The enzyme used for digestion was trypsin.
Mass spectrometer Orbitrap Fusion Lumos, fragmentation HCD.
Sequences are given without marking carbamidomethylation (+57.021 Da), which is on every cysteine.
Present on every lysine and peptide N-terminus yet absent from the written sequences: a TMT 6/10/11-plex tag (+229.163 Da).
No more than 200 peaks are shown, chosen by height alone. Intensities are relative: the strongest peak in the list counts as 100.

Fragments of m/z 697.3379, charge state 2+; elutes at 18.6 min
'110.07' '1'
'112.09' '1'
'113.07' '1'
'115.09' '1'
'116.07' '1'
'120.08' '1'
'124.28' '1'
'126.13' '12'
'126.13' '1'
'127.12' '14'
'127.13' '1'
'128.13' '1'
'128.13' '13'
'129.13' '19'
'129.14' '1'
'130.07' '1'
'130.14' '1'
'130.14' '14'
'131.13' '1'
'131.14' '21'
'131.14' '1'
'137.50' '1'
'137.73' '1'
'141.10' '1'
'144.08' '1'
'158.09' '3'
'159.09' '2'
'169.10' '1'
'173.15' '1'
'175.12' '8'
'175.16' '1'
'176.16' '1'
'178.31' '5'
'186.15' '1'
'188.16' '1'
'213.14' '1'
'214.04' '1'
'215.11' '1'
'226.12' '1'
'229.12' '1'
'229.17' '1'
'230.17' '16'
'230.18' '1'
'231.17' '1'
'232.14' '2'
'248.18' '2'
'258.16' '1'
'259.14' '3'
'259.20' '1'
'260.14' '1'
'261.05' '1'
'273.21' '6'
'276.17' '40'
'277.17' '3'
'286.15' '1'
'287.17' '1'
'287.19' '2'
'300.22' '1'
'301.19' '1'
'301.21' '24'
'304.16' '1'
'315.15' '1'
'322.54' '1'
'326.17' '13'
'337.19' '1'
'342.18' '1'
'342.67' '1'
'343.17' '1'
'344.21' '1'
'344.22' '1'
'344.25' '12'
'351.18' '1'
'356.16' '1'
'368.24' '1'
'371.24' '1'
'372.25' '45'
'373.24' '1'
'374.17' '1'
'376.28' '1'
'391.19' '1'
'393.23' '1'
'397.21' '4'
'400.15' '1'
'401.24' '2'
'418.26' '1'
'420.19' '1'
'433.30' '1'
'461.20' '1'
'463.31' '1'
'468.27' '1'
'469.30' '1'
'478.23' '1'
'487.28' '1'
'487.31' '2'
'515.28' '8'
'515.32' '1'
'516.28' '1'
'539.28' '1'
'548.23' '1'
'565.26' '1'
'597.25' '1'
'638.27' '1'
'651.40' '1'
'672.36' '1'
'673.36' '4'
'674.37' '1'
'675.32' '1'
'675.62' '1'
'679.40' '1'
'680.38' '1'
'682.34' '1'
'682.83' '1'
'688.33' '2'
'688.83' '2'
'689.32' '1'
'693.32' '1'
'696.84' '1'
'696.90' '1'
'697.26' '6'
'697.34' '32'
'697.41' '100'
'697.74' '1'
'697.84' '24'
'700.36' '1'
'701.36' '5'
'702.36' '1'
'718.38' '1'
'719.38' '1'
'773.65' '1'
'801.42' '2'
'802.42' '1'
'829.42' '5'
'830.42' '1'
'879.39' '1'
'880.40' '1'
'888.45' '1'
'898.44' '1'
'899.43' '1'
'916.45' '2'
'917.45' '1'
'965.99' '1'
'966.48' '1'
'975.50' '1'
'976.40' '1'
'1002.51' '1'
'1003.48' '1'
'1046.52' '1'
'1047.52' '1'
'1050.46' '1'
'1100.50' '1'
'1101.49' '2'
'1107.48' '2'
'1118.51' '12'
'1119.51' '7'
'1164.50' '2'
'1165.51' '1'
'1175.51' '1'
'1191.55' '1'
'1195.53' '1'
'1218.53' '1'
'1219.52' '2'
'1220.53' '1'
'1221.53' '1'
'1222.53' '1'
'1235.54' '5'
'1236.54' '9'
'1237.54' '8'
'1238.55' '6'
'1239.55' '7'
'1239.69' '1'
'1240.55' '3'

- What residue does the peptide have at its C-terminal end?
  That is arginine (R).

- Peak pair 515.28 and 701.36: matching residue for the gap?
  Difference 186.08, in line with tryptophan (W) (residue mass 186.08).

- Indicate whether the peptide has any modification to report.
  Negative.

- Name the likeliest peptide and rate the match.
  #1 GGGNWQSSDTR (confidence 0.99)

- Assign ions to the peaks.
  112.09,R-NH3 immonium
126.13,reporter
126.13,reporter
127.12,reporter
127.13,reporter
128.13,reporter
128.13,reporter
129.13,reporter
129.14,reporter
130.14,reporter
130.14,reporter
131.13,reporter
131.14,reporter
131.14,reporter
158.09,y1-NH3
159.09,W immonium
175.12,y1
230.17,cleaved tag
231.17,cleaved tag isotope
258.16,y2-H2O
259.14,y2-NH3
259.20,a1
260.14,y2-NH3 isotope
276.17,y2
277.17,y2 isotope
287.19,b1
344.21,b2
373.24,a3
374.17,y3-NH3
391.19,y3
401.24,b3
461.20,y4-NH3
478.23,y4
515.28,b4
516.28,b4 isotope
548.23,y5-NH3
565.26,y5
673.36,a5
674.37,a5 isotope
688.33,prec-H2O²⁺
688.83,prec-NH3²⁺
693.32,y6
697.34,prec²⁺
697.84,prec²⁺ isotope
701.36,b5
702.36,b5 isotope
801.42,a6
802.42,a6 isotope
829.42,b6
830.42,b6 isotope
879.39,y7
880.40,y7 isotope
888.45,a7
898.44,b7-H2O
899.43,b7-NH3
916.45,b7
917.45,b7 isotope
1003.48,b8
1050.46,y9
1100.50,b9-H2O
1101.49,b9-NH3
1107.48,y10
1118.51,b9
1119.51,b9 isotope